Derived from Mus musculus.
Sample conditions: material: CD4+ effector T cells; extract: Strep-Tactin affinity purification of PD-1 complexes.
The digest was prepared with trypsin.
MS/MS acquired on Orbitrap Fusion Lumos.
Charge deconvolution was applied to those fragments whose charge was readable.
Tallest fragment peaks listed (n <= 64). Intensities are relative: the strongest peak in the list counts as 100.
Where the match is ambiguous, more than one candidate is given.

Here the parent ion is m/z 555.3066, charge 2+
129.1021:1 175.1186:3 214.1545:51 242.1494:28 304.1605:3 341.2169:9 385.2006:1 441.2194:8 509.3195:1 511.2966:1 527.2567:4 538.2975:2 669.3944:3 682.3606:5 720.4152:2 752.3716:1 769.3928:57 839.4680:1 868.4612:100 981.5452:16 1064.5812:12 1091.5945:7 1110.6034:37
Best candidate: [Carbamidomethyl]-ALVSQLHER
How sure: 85%
Also possible: none
Elemental formula: C47H80N16O15; Calculated monoisotopic mass: 1108.5989 Da; Explained intensity: 81%; Bonds covered: 7 of 8; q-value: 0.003; Species: Mus musculus; Precursor neutral mass: 1108.599 Da; Order not fixed by the main ion series: Q5-L6
Fragment ions: 175.1186: y1+ +R; 304.1605: y2+ +E; 441.2194: y3+ +H; 682.3606: y5+ +QL; 769.3928: y6+ +S; 385.2006: y6++; 868.4612: y7+ +V; 981.5452: y8+ +L; 242.1494: b2+ +[Carbamidomethyl]-AL; 341.2169: b3+ +V; 669.3944: b6+ +SQL; 752.3716: y6-NH3+; 538.2975: b5-H2O+; 214.1545: a2+